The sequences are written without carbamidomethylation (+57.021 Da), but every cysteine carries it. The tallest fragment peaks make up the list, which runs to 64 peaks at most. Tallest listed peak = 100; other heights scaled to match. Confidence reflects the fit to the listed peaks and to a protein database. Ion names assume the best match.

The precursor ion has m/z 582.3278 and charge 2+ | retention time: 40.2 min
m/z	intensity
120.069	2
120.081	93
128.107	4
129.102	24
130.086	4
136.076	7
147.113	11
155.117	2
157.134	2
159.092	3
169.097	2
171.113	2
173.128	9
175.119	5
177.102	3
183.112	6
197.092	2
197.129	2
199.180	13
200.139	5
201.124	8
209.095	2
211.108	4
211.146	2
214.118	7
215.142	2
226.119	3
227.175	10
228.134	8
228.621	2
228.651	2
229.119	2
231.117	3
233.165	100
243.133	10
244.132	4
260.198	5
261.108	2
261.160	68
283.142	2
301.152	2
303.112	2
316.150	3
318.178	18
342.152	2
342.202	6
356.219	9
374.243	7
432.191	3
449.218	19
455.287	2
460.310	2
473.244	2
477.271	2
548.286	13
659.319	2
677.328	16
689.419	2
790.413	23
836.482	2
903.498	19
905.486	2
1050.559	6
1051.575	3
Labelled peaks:
m/z 120.08: imm. F
m/z 129.10: y1-H2O+
m/z 130.09: y1-NH3+
m/z 147.11: y1+
m/z 199.18: int(IL-CO)
m/z 201.12: int(EV-CO)
m/z 211.11: int(EV-H2O)
m/z 227.18: int(IL)
m/z 229.12: int(EV)
m/z 231.12: int(VM)
m/z 233.17: a2+
m/z 243.13: int(LE)
m/z 244.13: y2-NH3+
m/z 261.16: b2+
m/z 301.15: y3-NH3+
m/z 303.11: int(MGN)
m/z 318.18: y3+
m/z 342.20: int(LEV)
m/z 356.22: int(ILE)
m/z 374.24: b3+
m/z 432.19: y4-NH3+
m/z 449.22: y4+
m/z 455.29: int(ILEV)
m/z 473.24: int(LEVM)
m/z 548.29: y5+
m/z 659.32: y6-H2O+
m/z 677.33: y6+
m/z 790.41: y7+
m/z 903.50: b8+
m/z 1050.56: y9+
First choice: IFILEVMGNK
Estimated confidence: 0.99
Elemental formula: C54H90N12O14S | Monoisotopic mass: 1162.6420 Da | Error: -0.8 ppm | Share of listed intensity explained: 82% | Backbone bonds with an ion: 9 of 9 | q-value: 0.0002 | Order not shown by the fragments: none

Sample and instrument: Cleavage enzyme: trypsin. Setup: Q Exactive HF, HCD.